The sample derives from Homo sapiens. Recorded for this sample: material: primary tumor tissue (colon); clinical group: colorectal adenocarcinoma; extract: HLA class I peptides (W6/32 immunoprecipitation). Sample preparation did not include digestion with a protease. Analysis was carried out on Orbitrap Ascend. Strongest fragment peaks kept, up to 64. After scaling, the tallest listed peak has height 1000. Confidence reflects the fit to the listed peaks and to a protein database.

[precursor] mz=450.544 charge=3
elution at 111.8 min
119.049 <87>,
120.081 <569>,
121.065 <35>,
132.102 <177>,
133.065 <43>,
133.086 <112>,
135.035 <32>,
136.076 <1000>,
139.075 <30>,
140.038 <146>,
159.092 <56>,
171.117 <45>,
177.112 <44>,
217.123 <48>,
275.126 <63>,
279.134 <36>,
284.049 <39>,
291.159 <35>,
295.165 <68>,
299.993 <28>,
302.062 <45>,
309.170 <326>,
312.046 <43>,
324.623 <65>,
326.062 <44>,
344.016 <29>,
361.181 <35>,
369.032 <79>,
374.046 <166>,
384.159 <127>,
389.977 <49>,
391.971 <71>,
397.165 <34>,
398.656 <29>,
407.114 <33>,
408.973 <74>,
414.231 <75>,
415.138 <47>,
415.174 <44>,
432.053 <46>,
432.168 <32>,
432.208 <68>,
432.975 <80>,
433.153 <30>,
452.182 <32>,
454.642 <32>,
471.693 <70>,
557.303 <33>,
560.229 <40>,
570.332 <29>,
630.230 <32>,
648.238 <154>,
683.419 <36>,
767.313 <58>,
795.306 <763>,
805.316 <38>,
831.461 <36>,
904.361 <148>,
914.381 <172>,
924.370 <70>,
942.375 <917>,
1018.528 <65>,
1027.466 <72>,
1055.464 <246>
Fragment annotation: 120.081: immonium F, 132.102: y1, 136.076: immonium Y, 275.126: b2, 295.165: y2, 324.623: b5²⁺, 471.693: b7²⁺, 630.230: b5-H2O, 648.238: b5, 767.313: a6, 795.306: b6, 914.381: a7, 924.370: b7-H2O, 942.375: b7, 1027.466: a8, 1055.464: b8
Putative peptide: HHEEDFFLYI [firm, 99%]
Modifications: none; Chemical formula: C65H84N14O18; Matched intensity: 61%; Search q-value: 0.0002; Protein match: Gamma-aminobutyric acid receptor-associated protein (GABARAP, O95166); Protein positions: 98-107; Measured neutral mass: 1348.610 Da